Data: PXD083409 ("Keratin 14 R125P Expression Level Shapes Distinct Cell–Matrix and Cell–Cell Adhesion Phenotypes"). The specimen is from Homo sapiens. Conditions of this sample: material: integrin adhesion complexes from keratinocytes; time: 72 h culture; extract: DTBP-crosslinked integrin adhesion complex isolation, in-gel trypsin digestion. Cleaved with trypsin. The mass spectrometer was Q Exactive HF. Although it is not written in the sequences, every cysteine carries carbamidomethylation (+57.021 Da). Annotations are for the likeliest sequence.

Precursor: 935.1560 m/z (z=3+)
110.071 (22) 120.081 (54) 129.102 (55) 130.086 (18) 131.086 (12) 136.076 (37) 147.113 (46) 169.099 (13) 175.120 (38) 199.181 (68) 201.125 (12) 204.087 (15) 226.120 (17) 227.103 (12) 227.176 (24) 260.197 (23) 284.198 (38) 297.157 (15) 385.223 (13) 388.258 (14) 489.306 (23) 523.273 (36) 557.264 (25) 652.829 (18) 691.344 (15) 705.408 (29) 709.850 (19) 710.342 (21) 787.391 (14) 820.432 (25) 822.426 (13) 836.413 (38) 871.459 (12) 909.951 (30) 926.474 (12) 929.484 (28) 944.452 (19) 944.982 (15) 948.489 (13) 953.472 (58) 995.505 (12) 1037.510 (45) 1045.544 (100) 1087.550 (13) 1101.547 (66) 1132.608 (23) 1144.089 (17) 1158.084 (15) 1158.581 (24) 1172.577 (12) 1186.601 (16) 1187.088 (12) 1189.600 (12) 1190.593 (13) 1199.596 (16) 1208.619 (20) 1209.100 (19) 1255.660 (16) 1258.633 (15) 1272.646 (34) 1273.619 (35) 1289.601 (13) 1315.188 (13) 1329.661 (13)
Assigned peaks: 147.11 [y1], 260.20 [y2], 388.26 [y3], 489.31 [y4], 385.22 [b3], 557.26 [b5], 652.83 [b10(2+)], 709.85 [b11(2+)], 836.41 [b14(2+)], 909.95 [b15(2+)], 953.47 [b16(2+)], 1037.51 [b18(2+)], 1101.55 [b19(2+)], 1158.08 [b20(2+)], 1208.62 [b21(2+)], 1272.65 [b22(2+)], 129.10 [y1-18], 130.09 [y1-17], 1258.63 [y22-18(2+)], 995.51 [b8-17], 1158.58 [b9-17], 944.45 [b16-18(2+)], 1199.60 [b21-18(2+)], 929.48 [precursor-17(3+)], 169.10 [int(PA)], 297.16 [int(PAQ)], 120.08 [imm F], 136.08 [imm Y]
Best hit: LRDGDRLWYENPGVFSPAQLTQIK
Certainty: very high, 99%
Formula: C127H195N35O37; Calculated mass: 2802.4453 Da; Precursor neutral mass: 2802.446 Da; Residues the ladder does not order: L1-D3, G4-D5, R6-E10, P12-V14, P17-A18